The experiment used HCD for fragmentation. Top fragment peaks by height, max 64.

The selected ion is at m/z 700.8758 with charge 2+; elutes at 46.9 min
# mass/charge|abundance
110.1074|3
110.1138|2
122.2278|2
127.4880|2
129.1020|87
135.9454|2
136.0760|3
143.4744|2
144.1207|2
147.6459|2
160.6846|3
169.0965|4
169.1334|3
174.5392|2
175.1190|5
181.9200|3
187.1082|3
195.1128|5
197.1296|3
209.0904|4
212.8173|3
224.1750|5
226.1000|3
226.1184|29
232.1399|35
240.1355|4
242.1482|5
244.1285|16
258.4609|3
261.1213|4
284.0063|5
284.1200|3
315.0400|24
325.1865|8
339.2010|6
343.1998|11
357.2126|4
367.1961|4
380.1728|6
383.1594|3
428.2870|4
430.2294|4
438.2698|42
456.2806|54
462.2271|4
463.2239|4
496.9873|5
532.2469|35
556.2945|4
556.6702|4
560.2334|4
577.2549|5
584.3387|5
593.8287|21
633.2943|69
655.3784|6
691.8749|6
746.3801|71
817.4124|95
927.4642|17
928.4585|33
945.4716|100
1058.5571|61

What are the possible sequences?
* VDKLQALTGNEGR - 99%

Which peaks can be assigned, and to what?
175.1190  y1
187.1082  a2
232.1399  y2
242.1482  int. LQ
244.1285  int. DK
325.1865  b3-H2O
343.1998  b3
357.2126  int. DKL
428.2870  a4
438.2698  b4-H2O
456.2806  b4
532.2469  y5
584.3387  b5
593.8287  y11++
633.2943  y6
655.3784  b6
691.8749  p-H2O++
746.3801  y7
817.4124  y8
927.4642  y9-H2O
945.4716  y9
1058.5571  y10

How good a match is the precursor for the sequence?
Against the calculated m/z of 700.8782, the error is -3.5 ppm.

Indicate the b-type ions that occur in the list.
b3, b4, b5 and b6.